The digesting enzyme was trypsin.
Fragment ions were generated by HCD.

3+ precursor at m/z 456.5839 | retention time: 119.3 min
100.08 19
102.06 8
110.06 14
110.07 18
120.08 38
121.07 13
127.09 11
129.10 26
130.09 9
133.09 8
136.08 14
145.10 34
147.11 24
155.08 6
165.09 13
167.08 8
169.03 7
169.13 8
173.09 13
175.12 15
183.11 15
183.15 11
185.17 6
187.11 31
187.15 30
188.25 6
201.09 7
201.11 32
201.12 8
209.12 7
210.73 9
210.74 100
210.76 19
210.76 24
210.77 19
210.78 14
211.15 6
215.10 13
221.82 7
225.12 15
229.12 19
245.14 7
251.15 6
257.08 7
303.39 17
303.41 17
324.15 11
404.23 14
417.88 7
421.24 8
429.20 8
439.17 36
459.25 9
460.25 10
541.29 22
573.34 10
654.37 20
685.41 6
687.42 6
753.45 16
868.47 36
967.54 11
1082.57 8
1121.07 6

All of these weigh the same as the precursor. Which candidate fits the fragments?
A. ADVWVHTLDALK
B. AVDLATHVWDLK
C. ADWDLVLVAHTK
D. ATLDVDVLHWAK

D; ATLDVDVLHWAK.

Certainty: almost certain, 99%
Ions assigned: H immonium = 110.07; y(1)-H2O = 129.10; y(1)-NH3 = 130.09; a(2) = 145.10; y(1) = 147.11; b(2)-H2O = 155.08; b(2) = 173.09; y(2)-NH3 = 201.12; y(3) = 404.23; int(DVDV) = 429.20; y(4) = 541.29; y(5) = 654.37; y(6) = 753.45; y(7) = 868.47; y(8) = 967.54; y(9) = 1082.57